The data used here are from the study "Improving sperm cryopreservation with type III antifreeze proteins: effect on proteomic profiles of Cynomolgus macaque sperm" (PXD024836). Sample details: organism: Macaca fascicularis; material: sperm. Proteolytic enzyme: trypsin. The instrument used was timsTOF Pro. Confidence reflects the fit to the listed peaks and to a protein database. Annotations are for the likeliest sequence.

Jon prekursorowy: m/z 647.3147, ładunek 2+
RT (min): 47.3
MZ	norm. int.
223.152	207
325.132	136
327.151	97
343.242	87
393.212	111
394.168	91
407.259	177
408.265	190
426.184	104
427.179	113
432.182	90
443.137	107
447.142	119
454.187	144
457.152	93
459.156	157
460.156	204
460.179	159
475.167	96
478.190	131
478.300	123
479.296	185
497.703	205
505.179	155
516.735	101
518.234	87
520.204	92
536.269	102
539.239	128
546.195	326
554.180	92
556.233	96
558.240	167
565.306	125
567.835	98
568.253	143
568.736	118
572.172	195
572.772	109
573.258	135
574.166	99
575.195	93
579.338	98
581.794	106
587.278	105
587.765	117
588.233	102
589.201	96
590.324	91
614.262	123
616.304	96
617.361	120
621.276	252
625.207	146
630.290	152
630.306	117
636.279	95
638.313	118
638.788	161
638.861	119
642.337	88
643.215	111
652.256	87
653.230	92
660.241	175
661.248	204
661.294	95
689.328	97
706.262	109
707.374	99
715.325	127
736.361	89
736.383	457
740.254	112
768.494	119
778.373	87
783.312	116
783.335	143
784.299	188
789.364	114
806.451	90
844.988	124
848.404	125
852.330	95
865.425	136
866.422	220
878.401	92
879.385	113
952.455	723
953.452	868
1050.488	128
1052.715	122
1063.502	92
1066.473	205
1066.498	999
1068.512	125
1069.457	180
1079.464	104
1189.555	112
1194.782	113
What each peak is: 1066.498: y9; 953.452: y8+i; 952.455: y8; 736.383: y6; 407.259: y3; 865.425: y7; 848.404: y7-NH3; 478.300: y4; 638.313: prec-H2O²⁺
Best hit: NLNSEEEALFK (0.99)
Mods: none
Molecular formula: C56H88N14O21
Calculated monoisotopic mass: 1292.6248 Da
Precursor mass error: -7.7 ppm
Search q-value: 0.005
Peptide ends: one end was not made by the enzyme